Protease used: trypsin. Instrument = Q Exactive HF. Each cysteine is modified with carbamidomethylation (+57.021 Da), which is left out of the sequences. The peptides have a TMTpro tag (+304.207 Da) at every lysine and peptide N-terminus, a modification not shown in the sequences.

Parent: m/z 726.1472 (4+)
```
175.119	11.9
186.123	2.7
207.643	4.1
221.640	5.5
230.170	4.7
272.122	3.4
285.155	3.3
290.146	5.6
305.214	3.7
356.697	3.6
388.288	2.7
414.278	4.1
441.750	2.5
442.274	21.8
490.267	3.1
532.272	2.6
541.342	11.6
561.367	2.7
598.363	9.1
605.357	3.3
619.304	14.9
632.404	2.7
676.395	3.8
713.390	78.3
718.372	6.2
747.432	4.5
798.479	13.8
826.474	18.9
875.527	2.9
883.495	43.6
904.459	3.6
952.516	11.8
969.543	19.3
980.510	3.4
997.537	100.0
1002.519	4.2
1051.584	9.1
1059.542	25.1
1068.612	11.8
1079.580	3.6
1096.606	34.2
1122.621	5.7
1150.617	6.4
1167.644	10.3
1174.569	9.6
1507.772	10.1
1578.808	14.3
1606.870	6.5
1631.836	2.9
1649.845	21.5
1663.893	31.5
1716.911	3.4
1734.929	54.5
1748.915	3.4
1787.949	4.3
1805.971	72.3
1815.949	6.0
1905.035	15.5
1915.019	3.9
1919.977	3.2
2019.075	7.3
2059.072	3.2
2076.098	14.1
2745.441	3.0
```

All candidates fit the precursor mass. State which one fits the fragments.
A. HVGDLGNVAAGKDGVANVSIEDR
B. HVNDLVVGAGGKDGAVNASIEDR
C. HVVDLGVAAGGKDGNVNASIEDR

Answer: A
Matching b and y ions: 25 for A, 11 for B and 7 for C.

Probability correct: 0.99
Labelled peaks: y1 +R at 175.119; y2 +D at 290.146; y4 +IE at 532.272; y5 +S at 619.304; y6 +V at 718.372; y9 +VAN at 1002.519; y10 +G at 1059.542; y11 +D at 1174.569; y12 +K at 1606.870; y13 +G at 1663.893; y14 +A at 1734.929; y15 +A at 1805.971; y16 +V at 1905.035; y17 +N at 2019.075; y18 +G at 2076.098; b1 +H at 442.274; b1²⁺ at 221.640; b2 +V at 541.342; b3 +G at 598.363; b4 +D at 713.390; b5 +L at 826.474; b6 +G at 883.495; b7 +N at 997.537; b8 +V at 1096.606; b9 +A at 1167.644; y14-H2O at 1716.911; y15-H2O at 1787.949; y18-NH3 at 2059.072; b7-NH3 at 980.510; b7-H2O²⁺ at 490.267; b8-NH3 at 1079.580; b9-NH3 at 1150.617; a1 at 414.278; a5 at 798.479; a7 at 969.543; a8 at 1068.612; int(VGD) at 272.122; int(LGN) at 285.155; int(AGK) at 561.367; int(GKD) at 605.357; int(AAGK) at 632.404; int(AGKD) at 676.395; intact tag at 305.214